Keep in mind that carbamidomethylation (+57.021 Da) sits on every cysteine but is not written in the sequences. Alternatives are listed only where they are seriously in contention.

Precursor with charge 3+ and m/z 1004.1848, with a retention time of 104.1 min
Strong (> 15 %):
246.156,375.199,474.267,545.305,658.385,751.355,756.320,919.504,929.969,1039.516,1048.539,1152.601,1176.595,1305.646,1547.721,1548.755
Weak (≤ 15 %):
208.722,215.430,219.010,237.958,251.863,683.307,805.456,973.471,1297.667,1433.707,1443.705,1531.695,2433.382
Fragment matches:
y2+ +AR 246.156
y3+ +E 375.199
y4+ +V 474.267
y5+ +A 545.305
y6+ +L 658.385
y7+ +F 805.456
y8+ +N 919.504
y9+ +E 1048.539
y10+ +Q 1176.595
y11+ +E 1305.646
y12+ +Q 1433.707
y13+ +N 1547.721
y16++ +PTL 929.969
b9+ 1039.516
b10+ +L 1152.601
b17-NH3++ 973.471
Candidate: APLHNLTYELPTLNQEQENFLAVEAR [confident]
Formula: C134H208N36O43
Monoisotopic mass: 3009.5196 Da
Error: +4.3 ppm
Backbone bonds with an ion: 14 of 25
Source protein: Mis18-binding protein 1 (MIS18BP1, Q6P0N0)
Residues: 212-237
Taxon: Homo sapiens
Observed mass: 3009.533 Da
Order taken from the database: A1-E9, P11-L13, A25-R26

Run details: The sample originates from Homo sapiens. Sample details: strain: U2OS; treatment: hydroxyurea; time: 2 h; extract: His10-SUMO-2 conjugate purification (denaturing). Proteolysis: trypsin. Acquired with HCD fragmentation.